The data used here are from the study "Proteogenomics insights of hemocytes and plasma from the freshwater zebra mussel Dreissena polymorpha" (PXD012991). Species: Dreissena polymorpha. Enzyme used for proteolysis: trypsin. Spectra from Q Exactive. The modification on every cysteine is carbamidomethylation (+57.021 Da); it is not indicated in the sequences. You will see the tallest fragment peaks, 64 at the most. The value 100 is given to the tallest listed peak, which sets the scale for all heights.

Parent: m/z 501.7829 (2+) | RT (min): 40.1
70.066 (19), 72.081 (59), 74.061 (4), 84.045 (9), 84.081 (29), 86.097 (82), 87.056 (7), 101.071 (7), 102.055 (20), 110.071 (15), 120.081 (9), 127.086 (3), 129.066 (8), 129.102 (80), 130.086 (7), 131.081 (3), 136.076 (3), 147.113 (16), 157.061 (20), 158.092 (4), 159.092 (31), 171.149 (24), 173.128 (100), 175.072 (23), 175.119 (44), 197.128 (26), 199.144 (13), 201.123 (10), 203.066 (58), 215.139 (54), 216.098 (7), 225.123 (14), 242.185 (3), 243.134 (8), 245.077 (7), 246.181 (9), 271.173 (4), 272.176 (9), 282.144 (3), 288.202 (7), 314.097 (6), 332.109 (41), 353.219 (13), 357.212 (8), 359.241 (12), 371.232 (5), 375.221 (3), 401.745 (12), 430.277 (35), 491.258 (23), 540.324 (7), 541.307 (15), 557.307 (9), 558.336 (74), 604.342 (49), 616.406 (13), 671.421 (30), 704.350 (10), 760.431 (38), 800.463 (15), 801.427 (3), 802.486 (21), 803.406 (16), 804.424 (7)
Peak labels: 175.119 = y1 | 491.258 = y4 | 604.342 = y5 | 760.431 = y7 | 243.134 = b2 | 158.092 = y1-NH3 | 225.123 = b2-H2O | 282.144 = b3-H2O | 102.055 = a1 | 215.139 = a2 | 371.232 = internal GVLT | 72.081 = imm. V | 74.061 = imm. T | 84.045 = imm. E-H2O | 86.097 = imm. L/I | 87.056 = imm. N
Interpretation: EIGVLTTNR
How sure: good, 95%
Mods: none
Molecular formula: C42H75N13O15
Calculated mass: 1001.5506 Da
Precursor error: +0.7 ppm
Protein: t-SNARE coiled-coil homology domain-containing protein (DPMN_079587, A0A9D3YU16)
Taxon: Dreissena polymorpha
Order not shown by the fragments: E1-I2, G3-V4, T6-N8
Another precursor seems to contribute: SDEIQAALR (2+), giving 203.066 = b2 | 288.202 = y2 | 332.109 = b3 | 359.241 = y3 | 430.277 = y4 | 558.336 = y5 | 671.421 = y6 | 800.463 = y7